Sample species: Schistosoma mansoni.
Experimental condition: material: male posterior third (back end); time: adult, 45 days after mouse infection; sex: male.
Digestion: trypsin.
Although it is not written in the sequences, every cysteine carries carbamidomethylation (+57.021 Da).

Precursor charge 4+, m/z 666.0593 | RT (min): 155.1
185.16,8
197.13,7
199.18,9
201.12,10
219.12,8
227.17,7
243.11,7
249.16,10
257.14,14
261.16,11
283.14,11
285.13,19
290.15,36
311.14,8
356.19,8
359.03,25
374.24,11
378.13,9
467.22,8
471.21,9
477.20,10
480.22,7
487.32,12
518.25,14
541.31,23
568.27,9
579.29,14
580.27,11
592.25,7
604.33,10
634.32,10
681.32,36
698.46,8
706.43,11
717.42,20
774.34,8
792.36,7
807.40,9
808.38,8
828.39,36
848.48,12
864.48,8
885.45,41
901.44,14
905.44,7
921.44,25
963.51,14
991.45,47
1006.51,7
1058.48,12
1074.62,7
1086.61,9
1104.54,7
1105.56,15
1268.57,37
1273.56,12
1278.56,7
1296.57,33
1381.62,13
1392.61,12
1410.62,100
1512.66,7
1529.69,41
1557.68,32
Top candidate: HFGSYVTHETHNFIYFYLDDR (confident)
Modifications: none; Calculated monoisotopic mass: 2660.2084 Da; Precursor error: -0.1 ppm; Share of listed intensity explained: 53%; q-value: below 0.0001; Protein match: Dynein light chain (DLC, Q94758); Protein positions: 61-81; Protein's organism: Schistosoma mansoni; Neutral mass: 2660.208 Da
Explained peaks: 201.12 = internal VT; 257.14 = a2; 283.14 = internal YF-CO; 285.13 = b2; 290.15 = y2; 311.14 = internal YF; 467.22 = internal VTHE; 518.25 = y4; 580.27 = b10²⁺; 592.25 = b5; 681.32 = y5; 792.36 = b7; 828.39 = y6; 991.45 = y7; 1058.48 = b9; 1104.54 = y8; 1268.57 = a11; 1278.56 = b11-H2O; 1296.57 = b11; 1392.61 = b12-H2O; 1410.62 = b12; 1529.69 = a13; 1557.68 = b13
Probable co-eluting peptide: INDHVLDNIDDFVILNK (3+, m/z 666.35): 261.16 = y2; 374.24 = y3; 480.22 = b4; 487.32 = y4; 579.29 = b5; 807.40 = b7; 921.44 = b8; 963.51 = y8